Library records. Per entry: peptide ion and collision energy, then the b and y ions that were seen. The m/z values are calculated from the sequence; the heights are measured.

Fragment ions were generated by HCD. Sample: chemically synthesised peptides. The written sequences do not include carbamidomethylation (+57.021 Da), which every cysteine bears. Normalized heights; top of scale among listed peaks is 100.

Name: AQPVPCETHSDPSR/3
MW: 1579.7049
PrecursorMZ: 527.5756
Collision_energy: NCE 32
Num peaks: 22
175.119 1 y1
200.103 17 b2
262.151 1 y2
297.156 1 b3
349.664 1 y6^2+
359.204 27 y3
396.224 1 b4
400.188 1 y7^2+
464.710 1 y8^2+
474.231 1 y4
544.725 5 y9^2+
561.263 4 y5
593.251 100 y10^2+
642.786 4 y11^2+
691.312 7 y12^2+
698.322 3 y6
755.341 1 y13^2+
799.369 3 y7
928.412 4 y8
1088.443 2 y9
1185.495 12 y10
1284.564 1 y11

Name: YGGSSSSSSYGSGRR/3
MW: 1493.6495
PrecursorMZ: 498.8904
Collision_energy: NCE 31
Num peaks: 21
175.119 2 y1
221.092 10 b2
266.651 1 y5^2+
278.114 3 b3
348.183 1 y6^2+
365.146 1 b4
388.242 1 y3
391.699 1 y7^2+
435.215 2 y8^2+
475.274 1 y4
478.731 5 y9^2+
522.247 10 y10^2+
532.295 1 y5
565.763 16 y11^2+
609.279 11 y12^2+
637.790 46 y13^2+
666.300 100 y14^2+
695.358 1 y6
782.390 1 y7
956.454 1 y9
1043.486 1 y10

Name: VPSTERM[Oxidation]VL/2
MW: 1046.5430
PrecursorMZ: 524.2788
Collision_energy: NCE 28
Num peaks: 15
132.102 2 y1
197.128 8 b2
231.170 1 y2
284.160 1 b3
409.197 11 b7^2+
426.218 2 y7^2+
458.731 6 b8^2+
474.745 100 y8^2+
534.307 2 y4
663.349 4 y5
764.397 9 y6
817.387 3 b7
851.429 33 y7
916.456 1 b8
948.482 14 y8

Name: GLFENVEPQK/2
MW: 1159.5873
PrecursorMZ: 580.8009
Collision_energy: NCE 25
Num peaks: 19
147.113 14 y1
171.113 25 b2
275.171 4 y2
318.181 24 b3
357.693 1 y6^2+
372.224 100 y3
422.214 2 y7^2+
447.224 9 b4
495.748 99 y8^2+
501.267 47 y4
552.290 3 y9^2+
561.267 4 b5
600.335 28 y5
660.335 12 b6
714.378 87 y6
789.378 13 b7
843.421 84 y7
990.489 70 y8
1014.489 5 b9

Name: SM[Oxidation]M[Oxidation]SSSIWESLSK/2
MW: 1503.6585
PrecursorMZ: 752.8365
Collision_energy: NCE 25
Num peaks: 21
147.113 7 y1
234.145 28 y2
235.075 76 b2
347.229 8 y3
382.110 26 b3
434.261 32 y4
469.142 17 b4
556.174 4 b5
563.304 30 y5
635.803 19 y11^2+
643.206 3 b6
709.321 25 y12^2+
749.383 62 y6
756.290 10 b7
862.467 22 y7
942.370 4 b8
949.499 39 y8
1036.531 52 y9
1071.412 7 b9
1123.563 65 y10
1270.598 100 y11

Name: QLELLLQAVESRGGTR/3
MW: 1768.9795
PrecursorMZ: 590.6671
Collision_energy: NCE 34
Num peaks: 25
175.119 7 y1
242.150 13 b2
273.659 1 y5^2+
276.167 1 y2
317.175 11 y6^2+
333.188 1 y3
371.193 6 b3
381.696 3 y7^2+
390.210 4 y4
431.230 5 y8^2+
466.749 18 y9^2+
484.277 1 b4
530.778 41 y10^2+
587.320 100 y11^2+
597.361 1 b5
633.343 3 y6
643.862 70 y12^2+
700.404 46 y13^2+
747.917 1 b14^2+
762.385 1 y7
764.926 79 y14^2+
821.468 10 y15^2+
861.454 1 y8
932.491 2 y9
1060.549 1 y10

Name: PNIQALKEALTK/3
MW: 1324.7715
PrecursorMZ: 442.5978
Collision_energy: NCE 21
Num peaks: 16
147.113 15 y1
212.103 19 b2
248.160 7 y2
325.187 4 b3
345.213 6 y6^2+
401.755 3 y7^2+
432.282 6 y4
453.246 6 b4
501.303 12 y9^2+
524.283 15 b5
557.845 56 y10^2+
561.324 19 y5
590.340 4 b11^2+
614.867 100 y11^2+
637.367 9 b6
689.419 13 y6